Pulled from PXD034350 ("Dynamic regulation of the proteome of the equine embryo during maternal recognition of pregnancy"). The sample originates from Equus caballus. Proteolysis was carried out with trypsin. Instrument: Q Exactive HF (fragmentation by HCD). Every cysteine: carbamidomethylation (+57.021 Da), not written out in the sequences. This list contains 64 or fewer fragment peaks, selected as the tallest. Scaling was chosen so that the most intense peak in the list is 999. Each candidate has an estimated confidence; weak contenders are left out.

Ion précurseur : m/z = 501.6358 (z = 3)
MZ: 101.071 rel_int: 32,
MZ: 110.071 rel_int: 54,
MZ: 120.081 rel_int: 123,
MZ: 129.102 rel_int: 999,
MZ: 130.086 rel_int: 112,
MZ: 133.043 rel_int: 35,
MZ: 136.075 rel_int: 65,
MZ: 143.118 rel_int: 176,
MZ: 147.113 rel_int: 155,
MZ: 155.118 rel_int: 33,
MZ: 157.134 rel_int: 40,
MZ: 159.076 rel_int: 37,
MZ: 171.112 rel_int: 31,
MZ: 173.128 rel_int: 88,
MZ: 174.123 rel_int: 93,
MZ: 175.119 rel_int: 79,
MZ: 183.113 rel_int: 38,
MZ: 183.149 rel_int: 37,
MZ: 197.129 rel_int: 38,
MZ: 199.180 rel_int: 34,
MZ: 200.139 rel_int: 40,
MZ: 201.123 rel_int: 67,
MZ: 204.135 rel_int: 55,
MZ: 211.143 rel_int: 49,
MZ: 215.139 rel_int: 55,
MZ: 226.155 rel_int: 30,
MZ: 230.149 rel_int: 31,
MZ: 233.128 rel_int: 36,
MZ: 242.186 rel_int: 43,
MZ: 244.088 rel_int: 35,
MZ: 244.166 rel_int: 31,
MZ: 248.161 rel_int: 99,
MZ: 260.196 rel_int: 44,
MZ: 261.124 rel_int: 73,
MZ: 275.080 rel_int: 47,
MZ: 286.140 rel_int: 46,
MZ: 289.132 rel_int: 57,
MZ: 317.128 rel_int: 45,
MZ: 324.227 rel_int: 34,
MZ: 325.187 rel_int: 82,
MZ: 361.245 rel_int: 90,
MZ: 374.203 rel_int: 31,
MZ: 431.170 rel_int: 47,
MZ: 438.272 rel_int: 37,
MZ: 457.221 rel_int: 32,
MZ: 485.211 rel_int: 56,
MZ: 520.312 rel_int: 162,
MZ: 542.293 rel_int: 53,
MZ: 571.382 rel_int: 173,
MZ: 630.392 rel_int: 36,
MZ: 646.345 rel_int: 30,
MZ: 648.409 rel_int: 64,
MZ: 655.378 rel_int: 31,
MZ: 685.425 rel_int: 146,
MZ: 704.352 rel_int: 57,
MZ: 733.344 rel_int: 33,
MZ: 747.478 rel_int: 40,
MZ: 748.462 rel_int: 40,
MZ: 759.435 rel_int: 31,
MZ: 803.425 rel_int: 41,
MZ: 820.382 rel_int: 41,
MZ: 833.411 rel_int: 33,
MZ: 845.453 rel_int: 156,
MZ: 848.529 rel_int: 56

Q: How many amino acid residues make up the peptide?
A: It has 14 residues.

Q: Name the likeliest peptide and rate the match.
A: KAVDAGLTVKPYIK (99%)

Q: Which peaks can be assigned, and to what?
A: y1-H2O at 129.102; y1-NH3 at 130.086; imm. Y at 136.075; y1 at 147.113; b2-NH3 at 183.113; b2 at 200.139; y2-H2O at 242.186; y2 at 260.196; y4 at 520.312; b6 at 542.293; y5 at 648.409; b7 at 655.378; y6 at 747.478; y7 at 848.529

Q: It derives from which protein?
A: Cytoplasmic aconitate hydratase (ACO1, A0A9L0STE1), residues 572 to 585.

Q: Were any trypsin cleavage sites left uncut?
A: Total missed: 1 (after K1).

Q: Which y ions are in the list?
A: y1, y2, y4, y5, y6 and y7.

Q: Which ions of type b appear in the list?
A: b2, b6 and b7.